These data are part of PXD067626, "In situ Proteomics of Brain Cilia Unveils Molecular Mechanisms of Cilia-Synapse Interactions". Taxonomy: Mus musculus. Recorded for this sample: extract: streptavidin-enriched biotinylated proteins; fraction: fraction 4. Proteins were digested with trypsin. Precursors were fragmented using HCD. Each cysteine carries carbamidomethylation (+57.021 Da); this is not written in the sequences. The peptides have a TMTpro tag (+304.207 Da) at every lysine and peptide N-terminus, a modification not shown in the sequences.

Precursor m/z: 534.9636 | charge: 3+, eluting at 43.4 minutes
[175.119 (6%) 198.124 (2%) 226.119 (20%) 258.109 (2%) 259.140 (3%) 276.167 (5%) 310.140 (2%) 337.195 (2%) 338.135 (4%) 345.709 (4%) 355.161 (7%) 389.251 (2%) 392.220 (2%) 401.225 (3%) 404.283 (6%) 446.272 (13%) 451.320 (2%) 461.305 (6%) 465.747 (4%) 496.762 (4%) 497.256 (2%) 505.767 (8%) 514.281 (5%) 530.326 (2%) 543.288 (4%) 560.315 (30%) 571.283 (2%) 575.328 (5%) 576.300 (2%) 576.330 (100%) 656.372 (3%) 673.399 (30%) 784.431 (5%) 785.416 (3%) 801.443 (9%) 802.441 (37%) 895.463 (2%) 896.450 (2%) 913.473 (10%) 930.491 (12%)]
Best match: VGDPQELNGITR
Confidence in the match: 0.99
PTMs: only the fixed ones; Monoisotopic mass: 1601.8698 Da; Precursor error: -0.5 ppm; Backbone bonds with an ion: 10 of 11; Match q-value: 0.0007; Protein's organism: Mus musculus; Order not fixed by the main ion series: P4-Q5
Annotated peaks:
| m/z | ion |
|---|---|
| 576.330 | b3 |
| 802.441 | y7 |
| 560.315 | y5 |
| 673.399 | y6 |
| 226.119 | internal-PQ |
| 446.272 | y4 |
| 930.491 | b6 |
| 801.443 | b5 |
| 505.767 | y9-NH3++ |
| 355.161 | internal-PQE |
| 404.283 | b1 |
| 175.119 | y1 |
| 461.305 | b2 |
| 276.167 | y2 |
| 514.281 | y9++ |
| 543.288 | y5-NH3 |
| 785.416 | y7-NH3 |
| 259.140 | y2-NH3 |
| 656.372 | y6-NH3 |
| 258.109 | internal-QE |
| 389.251 | y3 |
| 198.124 | internal-PQ-CO |